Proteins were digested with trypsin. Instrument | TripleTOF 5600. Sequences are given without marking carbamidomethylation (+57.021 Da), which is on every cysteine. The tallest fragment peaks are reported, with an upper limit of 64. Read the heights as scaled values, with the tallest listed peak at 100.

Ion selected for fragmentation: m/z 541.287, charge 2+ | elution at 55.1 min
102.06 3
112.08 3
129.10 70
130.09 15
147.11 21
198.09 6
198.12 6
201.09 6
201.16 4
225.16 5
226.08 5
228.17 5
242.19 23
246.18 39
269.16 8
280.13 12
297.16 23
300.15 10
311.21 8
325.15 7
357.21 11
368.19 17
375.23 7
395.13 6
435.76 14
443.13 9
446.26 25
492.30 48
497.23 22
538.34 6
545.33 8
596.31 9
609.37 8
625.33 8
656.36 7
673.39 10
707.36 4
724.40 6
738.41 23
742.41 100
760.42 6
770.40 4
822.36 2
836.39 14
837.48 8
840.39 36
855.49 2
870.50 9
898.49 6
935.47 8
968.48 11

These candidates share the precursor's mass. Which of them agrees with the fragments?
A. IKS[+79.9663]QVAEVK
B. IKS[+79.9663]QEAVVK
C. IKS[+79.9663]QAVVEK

Answer: A, IKS[+79.9663]QVAEVK. The matched b and y ions number 11 for A, 9 for B and 8 for C.

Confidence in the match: 99%
Annotation: {"129.10": "y1-H2O", "130.09": "y1-NH3", "147.11": "y1", "225.16": "b2-NH3", "228.17": "y2-H2O", "242.19": "b2", "246.18": "y2", "300.15": "int. VAE", "311.21": "b3-H3PO4", "357.21": "y3-H2O", "375.23": "y3", "395.13": "int. S[+79.9663]QV", "435.76": "y8-H3PO4++", "446.26": "y4", "492.30": "precursor-H3PO4++", "538.34": "b5-H3PO4", "545.33": "y5", "609.37": "b6-H3PO4", "656.36": "y6-NH3", "673.39": "y6", "738.41": "b7-H3PO4", "742.41": "y7-H3PO4", "836.39": "b7", "837.48": "b8-H3PO4", "840.39": "y7", "870.50": "y8-H3PO4", "935.47": "b8", "968.48": "y8"}